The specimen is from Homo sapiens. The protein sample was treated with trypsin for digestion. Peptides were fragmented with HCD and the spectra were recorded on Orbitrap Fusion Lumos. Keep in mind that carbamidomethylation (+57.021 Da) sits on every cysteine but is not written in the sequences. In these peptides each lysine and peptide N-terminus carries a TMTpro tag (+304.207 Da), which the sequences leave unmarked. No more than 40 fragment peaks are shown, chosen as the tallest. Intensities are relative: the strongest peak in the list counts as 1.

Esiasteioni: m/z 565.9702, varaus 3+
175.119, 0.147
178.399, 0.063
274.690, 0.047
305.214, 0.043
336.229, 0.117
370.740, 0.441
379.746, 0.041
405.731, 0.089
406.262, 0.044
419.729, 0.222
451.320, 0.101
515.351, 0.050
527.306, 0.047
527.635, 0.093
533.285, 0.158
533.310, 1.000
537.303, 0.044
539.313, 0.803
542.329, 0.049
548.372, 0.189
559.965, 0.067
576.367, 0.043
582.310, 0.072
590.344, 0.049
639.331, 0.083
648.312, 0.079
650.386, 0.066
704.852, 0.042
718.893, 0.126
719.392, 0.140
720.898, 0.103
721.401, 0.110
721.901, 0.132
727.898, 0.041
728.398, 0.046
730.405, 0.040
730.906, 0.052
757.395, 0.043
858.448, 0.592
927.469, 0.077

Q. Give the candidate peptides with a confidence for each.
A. PLRS(ph)PLDNMIR
Confidence: 99%

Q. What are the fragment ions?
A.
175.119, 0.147 y1
178.399, 0.063 ?
274.690, 0.047 ?
305.214, 0.043 cleaved tag
336.229, 0.117 b3²⁺
370.740, 0.441 b4-H3PO4²⁺
379.746, 0.041 ?
405.731, 0.089 ?
406.262, 0.044 ?
419.729, 0.222 b4²⁺
451.320, 0.101 ?
515.351, 0.050 b2
527.306, 0.047 ?
527.635, 0.093 ?
533.285, 0.158 y4
533.310, 1.000 precursor-H3PO4³⁺
537.303, 0.044 ?
539.313, 0.803 ?
542.329, 0.049 ?
548.372, 0.189 ?
559.965, 0.067 precursor-H2O³⁺
576.367, 0.043 ?
582.310, 0.072 b7²⁺
590.344, 0.049 b8-H3PO4²⁺
639.331, 0.083 b8²⁺
648.312, 0.079 y5
650.386, 0.066 ?
704.852, 0.042 b9²⁺
718.893, 0.126 ?
719.392, 0.140 ?
720.898, 0.103 ?
721.401, 0.110 ?
721.901, 0.132 ?
727.898, 0.041 ?
728.398, 0.046 ?
730.405, 0.040 ?
730.906, 0.052 ?
757.395, 0.043 ?
858.448, 0.592 y7
927.469, 0.077 y8-H3PO4